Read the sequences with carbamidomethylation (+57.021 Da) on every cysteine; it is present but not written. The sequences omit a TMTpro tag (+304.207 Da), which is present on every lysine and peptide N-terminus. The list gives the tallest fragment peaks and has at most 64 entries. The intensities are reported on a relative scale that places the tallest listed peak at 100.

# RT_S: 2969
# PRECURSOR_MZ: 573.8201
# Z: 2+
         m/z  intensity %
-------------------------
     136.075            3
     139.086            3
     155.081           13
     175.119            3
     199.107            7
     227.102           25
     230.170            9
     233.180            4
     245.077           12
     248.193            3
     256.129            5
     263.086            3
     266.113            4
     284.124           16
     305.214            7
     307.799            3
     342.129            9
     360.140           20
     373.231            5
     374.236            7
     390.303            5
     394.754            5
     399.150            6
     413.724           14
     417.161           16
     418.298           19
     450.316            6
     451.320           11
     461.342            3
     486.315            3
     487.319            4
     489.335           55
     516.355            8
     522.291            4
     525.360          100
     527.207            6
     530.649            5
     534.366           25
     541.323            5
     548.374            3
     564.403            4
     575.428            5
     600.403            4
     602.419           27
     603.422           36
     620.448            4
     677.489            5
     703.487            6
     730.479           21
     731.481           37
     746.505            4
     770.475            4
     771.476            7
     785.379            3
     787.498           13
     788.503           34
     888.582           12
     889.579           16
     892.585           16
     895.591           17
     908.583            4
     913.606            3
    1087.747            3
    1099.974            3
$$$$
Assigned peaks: y2-H2O (245.077); y2 (263.086); internal GPE-H2O (266.113); internal GPE (284.124); whole tag (305.214); y3-H2O (342.129); y3 (360.140); a1 (390.303); y4-H2O (399.150); y4 (417.161); b1 (418.298); a2 (461.342); b2 (489.335); y5-H2O (527.207); b3 (602.419); b4 (730.479); b5-NH3 (770.475); b5 (787.498)
Best hit: LAIQGPED
Conf.: 99%
Alternative assignments: none
Mods: only the fixed ones; Molecular formula: C44[13C]7H84N10[15N]2O17; Theoretical neutral mass: 1145.6253 Da; Explained intensity: 33%; Bonds covered: 6 of 7; Protein: Myeloid leukemia factor 2 (MLF2, Q15773); Protein positions: 230-237; Protein's organism: Homo sapiens; Precursor neutral mass: 1145.626 Da; Order not shown by the fragments: E7-D8

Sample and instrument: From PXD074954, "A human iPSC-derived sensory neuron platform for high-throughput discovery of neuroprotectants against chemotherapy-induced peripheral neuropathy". Biological source: Homo sapiens. Conditions of this sample: run type: fraction series; extract: Fe-NTA phosphopeptide enrichment; fraction: 12. Enzymatic digestion was performed using trypsin. The peptide ions were fragmented by HCD; the mass spectrometer was Orbitrap Ascend.